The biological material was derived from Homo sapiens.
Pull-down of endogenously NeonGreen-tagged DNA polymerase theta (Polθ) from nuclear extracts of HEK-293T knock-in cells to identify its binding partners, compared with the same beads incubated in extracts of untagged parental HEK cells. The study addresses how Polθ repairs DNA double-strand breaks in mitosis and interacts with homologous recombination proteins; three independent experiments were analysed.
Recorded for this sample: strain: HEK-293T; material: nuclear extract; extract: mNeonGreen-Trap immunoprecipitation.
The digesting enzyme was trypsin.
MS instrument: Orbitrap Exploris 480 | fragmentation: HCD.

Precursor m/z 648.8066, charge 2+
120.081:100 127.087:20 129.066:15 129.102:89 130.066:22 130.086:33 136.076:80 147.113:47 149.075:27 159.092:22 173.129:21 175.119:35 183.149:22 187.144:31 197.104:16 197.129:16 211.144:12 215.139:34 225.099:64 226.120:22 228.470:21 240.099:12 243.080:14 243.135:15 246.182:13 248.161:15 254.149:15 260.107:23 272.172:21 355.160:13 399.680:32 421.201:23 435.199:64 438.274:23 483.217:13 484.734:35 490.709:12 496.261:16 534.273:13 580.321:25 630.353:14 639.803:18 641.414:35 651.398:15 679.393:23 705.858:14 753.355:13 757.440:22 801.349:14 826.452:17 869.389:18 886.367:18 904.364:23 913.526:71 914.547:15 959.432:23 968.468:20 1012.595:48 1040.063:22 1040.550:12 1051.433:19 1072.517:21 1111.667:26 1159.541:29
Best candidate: HSLSFNDCFVK (99%)
Modifications: none
Formula: C58H85N15O17S
Matched intensity: 31%
Bonds covered: 7 of 10
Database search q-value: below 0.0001
Measured neutral mass: 1295.599 Da
Residues the ladder does not order: S4-D7
Ion assignments: 120.081 = imm(F) | 129.102 = y(1)-H2O | 225.099 = b(2) | 147.113 = y(1) | 130.086 = y(1)-NH3 | 1159.541 = y(10) | 959.432 = y(8) | 904.364 = b(8) | 1072.517 = y(9) | 1051.433 = b(9) | 639.803 = p-H2O^2 | 496.261 = y(4) | 197.104 = a(2) | 801.349 = b(7) | 246.182 = y(2)